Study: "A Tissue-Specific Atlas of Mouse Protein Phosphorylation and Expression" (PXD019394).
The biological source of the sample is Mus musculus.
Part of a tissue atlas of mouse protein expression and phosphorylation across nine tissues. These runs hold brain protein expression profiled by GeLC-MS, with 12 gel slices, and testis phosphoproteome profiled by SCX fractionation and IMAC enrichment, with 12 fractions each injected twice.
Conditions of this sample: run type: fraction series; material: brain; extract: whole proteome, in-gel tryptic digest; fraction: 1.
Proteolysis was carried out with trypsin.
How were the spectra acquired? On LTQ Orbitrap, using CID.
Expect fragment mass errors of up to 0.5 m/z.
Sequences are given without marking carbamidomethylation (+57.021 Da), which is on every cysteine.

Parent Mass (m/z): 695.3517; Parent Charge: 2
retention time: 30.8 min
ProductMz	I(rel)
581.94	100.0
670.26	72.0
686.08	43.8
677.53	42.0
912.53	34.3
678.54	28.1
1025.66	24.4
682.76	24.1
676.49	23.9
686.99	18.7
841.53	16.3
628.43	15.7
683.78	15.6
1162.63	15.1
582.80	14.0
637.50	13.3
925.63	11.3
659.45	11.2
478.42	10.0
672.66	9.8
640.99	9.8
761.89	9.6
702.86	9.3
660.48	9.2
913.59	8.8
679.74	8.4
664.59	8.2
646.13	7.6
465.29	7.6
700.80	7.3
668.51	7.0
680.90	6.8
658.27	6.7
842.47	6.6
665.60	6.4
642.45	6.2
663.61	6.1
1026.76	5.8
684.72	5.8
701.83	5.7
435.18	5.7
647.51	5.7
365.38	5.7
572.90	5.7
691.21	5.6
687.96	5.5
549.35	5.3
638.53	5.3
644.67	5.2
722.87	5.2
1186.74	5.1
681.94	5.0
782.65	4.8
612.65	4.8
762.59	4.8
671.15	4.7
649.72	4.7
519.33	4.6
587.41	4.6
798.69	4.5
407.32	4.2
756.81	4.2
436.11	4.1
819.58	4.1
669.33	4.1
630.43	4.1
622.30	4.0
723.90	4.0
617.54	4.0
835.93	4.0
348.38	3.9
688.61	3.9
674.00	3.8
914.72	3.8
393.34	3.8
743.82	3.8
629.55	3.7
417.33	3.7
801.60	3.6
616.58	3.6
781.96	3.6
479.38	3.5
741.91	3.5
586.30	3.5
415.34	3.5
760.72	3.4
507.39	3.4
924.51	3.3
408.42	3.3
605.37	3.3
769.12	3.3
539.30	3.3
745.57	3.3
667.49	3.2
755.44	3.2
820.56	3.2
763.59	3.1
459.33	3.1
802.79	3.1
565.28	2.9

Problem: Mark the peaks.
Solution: 581.94: y10++, 686.08: parent-H2O++, 912.53: y8, 1025.66: y9, 841.53: y7, 628.43: y5, 1162.63: y10, 925.63: b8, 478.42: b4, 913.59: y8 isotope, 465.29: y4, 842.47: y7 isotope, 1026.76: y9 isotope, 365.38: b3, 549.35: b5, 1186.74: b10, 762.59: b7, 348.38: b3-NH3, 629.55: y5 isotope, 479.38: b4 isotope, 745.57: b7-NH3

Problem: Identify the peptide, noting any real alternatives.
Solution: VQHLANVYCTGK [99%]

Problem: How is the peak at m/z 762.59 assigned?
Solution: The signal at m/z 762.59 corresponds to b7, namely the first 7 residues (VQHLANV), charge 1+.

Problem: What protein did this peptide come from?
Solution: Nesprin-1 (Syne1, Q6ZWR6), residues 5588 to 5599.